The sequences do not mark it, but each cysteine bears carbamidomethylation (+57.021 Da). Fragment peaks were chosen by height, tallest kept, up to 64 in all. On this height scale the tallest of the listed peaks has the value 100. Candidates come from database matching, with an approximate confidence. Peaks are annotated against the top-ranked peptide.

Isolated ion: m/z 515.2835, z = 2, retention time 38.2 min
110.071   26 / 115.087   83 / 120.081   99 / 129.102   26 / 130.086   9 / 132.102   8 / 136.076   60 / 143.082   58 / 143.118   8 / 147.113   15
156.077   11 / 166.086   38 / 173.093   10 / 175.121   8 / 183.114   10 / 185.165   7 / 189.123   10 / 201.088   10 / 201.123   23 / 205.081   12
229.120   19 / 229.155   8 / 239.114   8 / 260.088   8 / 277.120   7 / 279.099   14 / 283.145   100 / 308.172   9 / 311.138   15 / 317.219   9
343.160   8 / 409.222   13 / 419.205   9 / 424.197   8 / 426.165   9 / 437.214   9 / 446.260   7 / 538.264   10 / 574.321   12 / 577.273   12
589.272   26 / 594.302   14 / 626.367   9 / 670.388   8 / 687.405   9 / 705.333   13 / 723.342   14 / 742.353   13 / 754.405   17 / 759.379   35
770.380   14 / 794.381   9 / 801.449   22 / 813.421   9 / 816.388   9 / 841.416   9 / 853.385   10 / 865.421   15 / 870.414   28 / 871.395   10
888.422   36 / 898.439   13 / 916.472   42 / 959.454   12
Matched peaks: 129.102 y(1)-H2O | 130.086 y(1)-NH3 | 147.113 y(1) | 201.123 a(2) | 229.120 b(2) | 229.155 y(2)-NH3 | 317.219 y(3) | 343.160 b(3) | 446.260 y(4) | 574.321 y(5) | 687.405 y(6) | 801.449 y(7) | 916.472 y(8)
Best candidate: IDNLQEAVK [near certain, 99%]
Chemical formula: C44H76N12O16
Calculated mass: 1028.5502 Da
Explained intensity: 17%
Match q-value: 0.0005
From protein: Carboxypeptidase B (cpb1, F1QJN9)
Position in protein: 92-100
Species: Danio rerio
Measured neutral mass: 1028.552 Da
Termini: one end was not made by the enzyme

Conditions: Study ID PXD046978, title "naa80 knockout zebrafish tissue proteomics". The sample was prepared from Danio rerio. Recorded for this sample: material: gut; genotype: wild type. Protease for the digest: trypsin. Instrument used: Orbitrap Exploris 480. Fragmentation used: HCD.